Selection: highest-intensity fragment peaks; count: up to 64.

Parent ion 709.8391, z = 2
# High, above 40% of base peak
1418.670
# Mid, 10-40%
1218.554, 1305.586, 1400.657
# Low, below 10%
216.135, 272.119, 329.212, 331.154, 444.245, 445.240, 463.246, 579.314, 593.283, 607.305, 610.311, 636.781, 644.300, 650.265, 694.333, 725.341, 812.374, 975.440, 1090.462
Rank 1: ISKDYSDFTNTK
How sure: very high, 99%
Not ruled out: -
Modifications: none | Formula: C62H95N15O23 | Calculated mass: 1417.6725 Da | Explained intensity: 91% | Backbone bonds with an ion: 9 of 11 | Measured neutral mass: 1417.664 Da | Stretches of unproven order: T9-T11
Fragment assignments: b3 at 329.212, b4 at 444.245, y4-H2O at 445.240, y4 at 463.246, y5-NH3 at 593.283, b5 at 607.305, y5 at 610.311, b11++ at 636.781, y11-H2O++ at 644.300, b6 at 694.333, y6 at 725.341, y7 at 812.374, y8 at 975.440, y9 at 1090.462, y10 at 1218.554, y11 at 1305.586, prec at 1418.670

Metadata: Proteins were digested with trypsin.